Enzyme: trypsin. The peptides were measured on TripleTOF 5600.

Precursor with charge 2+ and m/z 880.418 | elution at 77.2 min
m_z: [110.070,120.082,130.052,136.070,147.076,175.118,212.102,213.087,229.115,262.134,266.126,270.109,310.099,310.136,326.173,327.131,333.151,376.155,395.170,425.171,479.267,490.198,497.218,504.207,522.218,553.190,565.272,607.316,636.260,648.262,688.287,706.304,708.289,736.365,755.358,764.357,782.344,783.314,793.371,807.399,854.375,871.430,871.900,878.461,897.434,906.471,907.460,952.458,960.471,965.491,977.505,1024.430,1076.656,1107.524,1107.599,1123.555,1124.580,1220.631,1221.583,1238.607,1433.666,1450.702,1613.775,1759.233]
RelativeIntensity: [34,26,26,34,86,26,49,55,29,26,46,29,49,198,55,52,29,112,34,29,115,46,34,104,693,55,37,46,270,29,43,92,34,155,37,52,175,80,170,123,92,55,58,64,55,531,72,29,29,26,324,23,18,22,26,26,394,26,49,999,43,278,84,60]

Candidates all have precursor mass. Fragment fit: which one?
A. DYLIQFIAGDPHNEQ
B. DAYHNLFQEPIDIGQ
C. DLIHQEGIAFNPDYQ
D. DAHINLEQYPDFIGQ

Selected: C, DLIHQEGIAFNPDYQ.

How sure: very high, 99%
Fragment assignments:
- 110.070: H immonium
- 120.082: F immonium
- 130.052: y1-NH3
- 147.076: y1
- 212.102: internal-NP
- 213.087: internal-PD
- 229.115: b2
- 266.126: internal-HQ
- 310.136: y2
- 327.131: internal-NPD
- 395.170: internal-HQE
- 425.171: y3
- 479.267: b4
- 490.198: internal-NPDY
- 504.207: y4-H2O
- 522.218: y4
- 607.316: b5
- 636.260: y5
- 736.365: b6
- 793.371: b7
- 807.399: b14^2
- 854.375: y7
- 871.430: precursor-H2O^2
- 871.900: precursor-NH3^2
- 906.471: b8
- 960.471: b9-NH3
- 977.505: b9
- 1124.580: b10
- 1221.583: b11-NH3
- 1238.607: b11
- 1433.666: b13-NH3
- 1450.702: b13
- 1613.775: b14